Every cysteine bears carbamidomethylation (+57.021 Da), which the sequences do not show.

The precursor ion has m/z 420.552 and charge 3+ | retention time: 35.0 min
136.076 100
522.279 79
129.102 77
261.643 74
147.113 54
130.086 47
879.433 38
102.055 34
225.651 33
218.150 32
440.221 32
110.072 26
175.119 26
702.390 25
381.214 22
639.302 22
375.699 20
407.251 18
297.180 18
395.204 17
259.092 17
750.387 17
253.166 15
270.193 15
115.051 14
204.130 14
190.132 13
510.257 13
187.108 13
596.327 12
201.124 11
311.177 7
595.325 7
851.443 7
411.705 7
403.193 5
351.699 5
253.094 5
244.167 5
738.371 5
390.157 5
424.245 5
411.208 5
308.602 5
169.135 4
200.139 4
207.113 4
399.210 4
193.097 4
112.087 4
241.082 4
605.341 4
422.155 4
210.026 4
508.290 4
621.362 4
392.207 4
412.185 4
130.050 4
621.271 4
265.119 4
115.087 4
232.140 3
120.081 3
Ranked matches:
1. LRHDVEEYAK (prob. 99%)
Modifications: none | Share of listed intensity explained: 74% | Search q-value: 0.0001 | Measured neutral mass: 1258.634 Da | Residues whose order the peaks leave open: L1-R2
Matched peaks: [(102.055, "immonium E"), (110.072, "immonium H"), (112.087, "immonium R-NH3"), (129.102, "y1-H2O"), (130.086, "y1-NH3"), (136.076, "immonium Y"), (147.113, "y1"), (200.139, "y2-H2O"), (201.124, "y2-NH3"), (204.130, "b3(2+)"), (218.150, "y2"), (241.082, "int. EE-H2O"), (253.094, "int. HD"), (253.166, "b2-NH3"), (259.092, "int. EE"), (261.643, "b4(2+)"), (270.193, "b2"), (311.177, "b5(2+)"), (375.699, "b6(2+)"), (381.214, "y3"), (407.251, "b3"), (422.155, "int. EEY"), (440.221, "b7(2+)"), (510.257, "y4"), (522.279, "b4"), (639.302, "y5"), (738.371, "y6"), (750.387, "b6"), (851.443, "a7"), (879.433, "b7")]

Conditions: Digestion enzyme: trypsin. Note that the instrument was Q Exactive.